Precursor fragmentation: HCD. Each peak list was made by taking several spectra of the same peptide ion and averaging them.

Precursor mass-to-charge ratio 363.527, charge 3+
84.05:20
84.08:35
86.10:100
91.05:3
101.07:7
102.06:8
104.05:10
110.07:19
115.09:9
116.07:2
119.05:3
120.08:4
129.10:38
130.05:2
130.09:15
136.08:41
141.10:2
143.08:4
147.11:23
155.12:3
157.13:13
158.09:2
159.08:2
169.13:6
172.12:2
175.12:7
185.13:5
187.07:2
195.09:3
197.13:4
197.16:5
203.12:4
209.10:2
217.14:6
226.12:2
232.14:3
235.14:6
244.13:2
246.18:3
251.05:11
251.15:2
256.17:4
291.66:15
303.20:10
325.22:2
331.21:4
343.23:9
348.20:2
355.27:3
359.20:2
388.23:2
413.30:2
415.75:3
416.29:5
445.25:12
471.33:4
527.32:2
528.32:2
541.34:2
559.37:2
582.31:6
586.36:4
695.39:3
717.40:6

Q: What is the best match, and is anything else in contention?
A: YVMLHGVNR [0.99]

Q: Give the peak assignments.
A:
* 86.10 = imm(L/I)
* 104.05 = imm(M)
* 110.07 = imm(H)
* 136.08 = imm(Y)
* 158.09 = y1-17
* 175.12 = y1
* 195.09 = internal-HG
* 235.14 = a2
* 251.15 = internal-LH
* 291.66 = y5^2+
* 348.20 = y6^2+
* 388.23 = y3
* 445.25 = y4
* 582.31 = y5
* 695.39 = y6

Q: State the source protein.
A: Evolved beta-galactosidase subunit alpha (ebgA, P06864), residues 333 to 341.

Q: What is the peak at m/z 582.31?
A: The identity of the m/z 582.31 peak is y5: the last 5 residues (HGVNR), charge 1+.